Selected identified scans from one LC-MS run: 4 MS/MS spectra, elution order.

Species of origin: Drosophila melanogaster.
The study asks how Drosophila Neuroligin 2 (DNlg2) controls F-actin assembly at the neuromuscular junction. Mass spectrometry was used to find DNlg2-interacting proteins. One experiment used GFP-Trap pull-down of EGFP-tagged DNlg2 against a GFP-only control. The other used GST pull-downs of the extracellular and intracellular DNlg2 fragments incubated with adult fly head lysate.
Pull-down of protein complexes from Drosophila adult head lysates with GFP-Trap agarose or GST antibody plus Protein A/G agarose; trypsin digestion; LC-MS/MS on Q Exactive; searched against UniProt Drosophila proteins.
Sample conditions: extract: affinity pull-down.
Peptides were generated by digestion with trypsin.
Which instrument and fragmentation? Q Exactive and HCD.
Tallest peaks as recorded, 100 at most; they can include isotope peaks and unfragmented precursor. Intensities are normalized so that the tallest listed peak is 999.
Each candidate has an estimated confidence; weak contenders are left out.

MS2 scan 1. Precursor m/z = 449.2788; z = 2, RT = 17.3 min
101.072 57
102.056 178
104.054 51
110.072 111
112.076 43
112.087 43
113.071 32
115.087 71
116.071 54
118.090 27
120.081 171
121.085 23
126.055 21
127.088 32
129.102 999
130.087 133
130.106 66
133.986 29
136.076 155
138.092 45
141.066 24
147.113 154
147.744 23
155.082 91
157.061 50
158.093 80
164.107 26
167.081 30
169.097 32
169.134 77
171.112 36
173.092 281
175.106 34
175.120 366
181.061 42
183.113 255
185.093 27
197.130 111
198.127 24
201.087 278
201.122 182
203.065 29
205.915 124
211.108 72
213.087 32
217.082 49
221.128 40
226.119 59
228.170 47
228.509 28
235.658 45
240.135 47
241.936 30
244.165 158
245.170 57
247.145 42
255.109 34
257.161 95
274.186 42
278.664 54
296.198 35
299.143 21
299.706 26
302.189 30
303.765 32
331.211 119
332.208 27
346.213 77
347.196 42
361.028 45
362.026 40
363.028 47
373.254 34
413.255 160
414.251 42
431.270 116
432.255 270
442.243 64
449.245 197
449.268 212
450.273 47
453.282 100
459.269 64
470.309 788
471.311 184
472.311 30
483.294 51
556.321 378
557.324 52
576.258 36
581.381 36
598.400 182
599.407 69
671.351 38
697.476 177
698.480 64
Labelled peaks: 175.120 -> y1 +R; 274.186 -> y2 +V; 373.254 -> y3 +V; 470.309 -> y4 +P; 235.658 -> y4 2+; 598.400 -> y5 +K; 299.706 -> y5 2+; 697.476 -> y6 +V; 201.087 -> b2 +AE; 158.093 -> y1-NH3; 257.161 -> y2-NH3; 453.282 -> y4-NH3; 581.381 -> y5-NH3; 173.092 -> a2; 296.198 -> internal PVV; 102.056 -> immonium E; 112.087 -> immonium R-NH3; 471.311 -> y4 isotope; 472.311 -> y4 2nd isotope; 599.407 -> y5 isotope; 698.480 -> y6 isotope
Candidate: AEVKPVVR
Match probability: 99%
Monoisotopic mass: 896.5444 Da; From protein: Microtubule-associated protein futsch (futsch, Q9W596); Precursor neutral mass: 896.543 Da
Apparently also in the isolation window: EVDPQGVR, 2+, precursor 450.23. Ions: 331.211 -> y3; 459.269 -> y4; 556.321 -> y5; 671.351 -> y6

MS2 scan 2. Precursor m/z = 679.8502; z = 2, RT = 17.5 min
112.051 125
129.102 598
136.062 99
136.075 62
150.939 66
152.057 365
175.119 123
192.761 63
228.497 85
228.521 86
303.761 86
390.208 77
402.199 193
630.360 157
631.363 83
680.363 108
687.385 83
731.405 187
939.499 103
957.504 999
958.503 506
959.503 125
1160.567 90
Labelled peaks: 175.119 -> y1 +R; 630.360 -> y6; 731.405 -> y7 +T; 957.504 -> y9 +PE; 402.199 -> b4; 631.363 -> y6 isotope; 958.503 -> y9 isotope; 959.503 -> y9 2nd isotope
Candidate: KASDPETPTSVAR
Match probability: 90%
Monoisotopic mass: 1357.6838 Da; From protein: Proteasomal ubiquitin receptor ADRM1 homolog (Rpn13, Q7K2G1); Precursor neutral mass: 1357.686 Da

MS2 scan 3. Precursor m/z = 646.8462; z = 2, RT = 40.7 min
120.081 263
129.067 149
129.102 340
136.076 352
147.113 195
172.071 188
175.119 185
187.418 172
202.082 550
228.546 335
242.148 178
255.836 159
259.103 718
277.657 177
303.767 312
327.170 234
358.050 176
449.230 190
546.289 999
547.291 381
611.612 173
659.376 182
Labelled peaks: 147.113 -> y1 +K; 546.289 -> y6; 659.376 -> y7 +L; 202.082 -> b2 +SN; 259.103 -> b3 +G; 129.102 -> y1-H2O; 172.071 -> internal NG; 136.076 -> immonium Y; 547.291 -> y6 isotope
Candidate: SNGIVYLPTGSGK
Match probability: 99%
Monoisotopic mass: 1291.6772 Da; Precursor neutral mass: 1291.678 Da

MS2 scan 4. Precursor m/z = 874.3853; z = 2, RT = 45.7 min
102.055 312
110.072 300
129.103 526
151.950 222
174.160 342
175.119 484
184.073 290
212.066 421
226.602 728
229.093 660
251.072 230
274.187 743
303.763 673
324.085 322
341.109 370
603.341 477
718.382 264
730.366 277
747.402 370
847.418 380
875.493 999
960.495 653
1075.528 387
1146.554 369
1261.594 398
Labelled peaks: 175.119 -> y1 +R; 274.187 -> y2 +V; 603.341 -> y5 +LSE; 718.382 -> y6 +D; 847.418 -> y7 +E; 960.495 -> y8 +L; 1075.528 -> y9 +D; 1146.554 -> y10 +A; 1261.594 -> y11 +D; 229.093 -> b2 +NN; 212.066 -> b2-NH3; 341.109 -> b3-NH3; 102.055 -> immonium E
Candidate: NNEEDADLEDLSEVR
Match probability: 99%
Monoisotopic mass: 1746.7544 Da; Precursor neutral mass: 1746.756 Da